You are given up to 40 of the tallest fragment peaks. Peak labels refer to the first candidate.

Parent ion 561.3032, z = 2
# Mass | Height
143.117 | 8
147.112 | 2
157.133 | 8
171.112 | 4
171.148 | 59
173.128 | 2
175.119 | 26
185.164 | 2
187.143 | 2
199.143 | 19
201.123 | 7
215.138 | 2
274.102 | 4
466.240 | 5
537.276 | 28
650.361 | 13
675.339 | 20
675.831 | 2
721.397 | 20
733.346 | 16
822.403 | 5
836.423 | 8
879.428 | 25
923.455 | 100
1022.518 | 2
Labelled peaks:
923.455	y9
171.148	a2
537.276	y5
175.119	y1
721.397	y7
199.143	b2
650.361	y6
836.423	y8
466.240	y4
274.102	internal SDA
1022.518	y10
ID: VVSDALAAGYR, firm
Modifications: none
Calculated mass: 1120.5877 Da
Share of listed intensity explained: 73%
Cleavages seen: 8 of 10
Precursor neutral mass: 1120.592 Da
Residues the ladder does not order: A8-Y10

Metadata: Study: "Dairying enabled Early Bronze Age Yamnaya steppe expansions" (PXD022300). The sample: organism: Homo sapiens; material: dental calculus (ancient). The peptides come from proteins digested with trypsin. Which instrument? Q Exactive HF.